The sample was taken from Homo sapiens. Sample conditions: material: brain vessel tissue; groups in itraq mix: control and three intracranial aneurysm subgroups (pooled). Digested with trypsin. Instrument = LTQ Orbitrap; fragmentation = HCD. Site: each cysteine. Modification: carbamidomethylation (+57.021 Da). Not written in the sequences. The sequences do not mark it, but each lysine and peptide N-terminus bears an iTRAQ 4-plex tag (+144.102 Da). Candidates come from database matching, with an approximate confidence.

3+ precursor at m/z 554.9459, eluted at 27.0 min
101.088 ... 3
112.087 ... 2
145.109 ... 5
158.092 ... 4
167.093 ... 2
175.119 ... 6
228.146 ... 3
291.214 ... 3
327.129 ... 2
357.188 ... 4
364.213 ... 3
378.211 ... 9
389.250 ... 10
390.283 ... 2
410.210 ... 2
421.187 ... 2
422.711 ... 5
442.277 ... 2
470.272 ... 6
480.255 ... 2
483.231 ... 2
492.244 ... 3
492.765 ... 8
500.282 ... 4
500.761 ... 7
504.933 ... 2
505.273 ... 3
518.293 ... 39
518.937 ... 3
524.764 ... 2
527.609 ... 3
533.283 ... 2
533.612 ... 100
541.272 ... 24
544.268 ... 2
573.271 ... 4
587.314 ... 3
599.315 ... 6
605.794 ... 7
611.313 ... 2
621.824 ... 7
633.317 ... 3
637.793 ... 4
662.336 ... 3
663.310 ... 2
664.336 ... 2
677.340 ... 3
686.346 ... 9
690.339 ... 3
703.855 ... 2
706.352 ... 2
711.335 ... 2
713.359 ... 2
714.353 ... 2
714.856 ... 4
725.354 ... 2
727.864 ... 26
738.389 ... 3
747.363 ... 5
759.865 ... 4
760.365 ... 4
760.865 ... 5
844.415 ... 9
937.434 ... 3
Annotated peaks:
- 112.087: imm(R-NH3)
- 145.109: tag ion
- 158.092: y1-NH3
- 175.119: y1
- 327.129: int PGGN[Deamidated]
- 357.188: b2-CH4SO
- 389.250: y3
- 410.210: b5^2
- 421.187: b2
- 422.711: y8^2
- 470.272: b3-CH4SO
- 492.244: y9-NH3^2
- 500.282: y4-H2O
- 500.761: y9^2
- 518.293: y4
- 533.612: parent-CH4SO^3
- 573.271: b9^2
- 599.315: b4-CH4SO
- 621.824: y11^2
- 633.317: y5
- 637.793: b10^2
- 663.310: b4
- 677.340: y12-H2O^2
- 686.346: y12^2
- 690.339: y6
- 747.363: y7
- 844.415: y8
Possible sequences:
1. M[Oxidation]ELERPGGN[Deamidated]EITR 0.99
PTMs: oxidation on M1 and deamidation on N9
Precursor error: -0.4 ppm
Cleavages seen: 10 of 12
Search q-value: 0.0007
Source protein: Fibrinogen alpha chain (FGA, P02671)
Position in protein: 259-271
Taxon: Homo sapiens
Measured neutral mass: 1661.816 Da
Residues whose order the peaks leave open: L3-E4, I11-T12